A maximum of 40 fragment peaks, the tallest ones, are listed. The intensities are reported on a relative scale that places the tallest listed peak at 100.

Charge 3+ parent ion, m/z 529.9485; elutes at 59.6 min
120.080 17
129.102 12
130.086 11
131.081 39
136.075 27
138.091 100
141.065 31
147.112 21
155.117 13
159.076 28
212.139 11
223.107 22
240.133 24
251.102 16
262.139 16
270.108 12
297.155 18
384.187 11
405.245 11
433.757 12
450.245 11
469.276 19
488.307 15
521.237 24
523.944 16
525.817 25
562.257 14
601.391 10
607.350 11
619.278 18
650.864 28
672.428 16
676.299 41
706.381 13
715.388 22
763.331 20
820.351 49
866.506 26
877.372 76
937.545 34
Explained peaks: 131.081 (a2+), 937.545 (y9+), 141.065 (b2-H2O+), 650.864 (y12++), 159.076 (b2+), 136.075 (Y immonium), 866.506 (y8+), 525.817 (y10++), 223.107 (internal-SY-CO), 715.388 (y13++), 147.112 (y1+), 469.276 (y9++), 523.944 (p-H2O+++), 262.139 (y2+), 251.102 (internal-SY), 672.428 (y6+), 488.307 (y4+), 706.381 (y13-H2O++), 129.102 (y1-H2O+), 433.757 (y8++), 270.108 (b3-H2O+), 405.245 (y7++), 130.086 (y1-NH3+), 607.350 (y11++), 601.391 (y5+)
Matches:
1. GTESYLAGHAILLDK (confidence 99%)
Mods: none | Calculated monoisotopic mass: 1586.8304 Da | Matched intensity: 52% | Backbone bonds with an ion: 12 of 14 | Source protein: Putative FeS cluster assembly protein sufD (sufD, A0A060HQN8) | Order taken from the database: G1-T2

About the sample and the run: Species of origin: Nitrososphaera viennensis EN76. Sample details: strain: EN76; material: membrane protein complex (ammonia monooxygenase band); treatment: DSSO cross-linking; medium: freshwater medium with ammonium chloride and pyruvate, continuous culture; extract: DDM membrane extract, BN-PAGE band 7. Digested with trypsin. The instrument was Q Exactive HF, and the fragmentation method was HCD.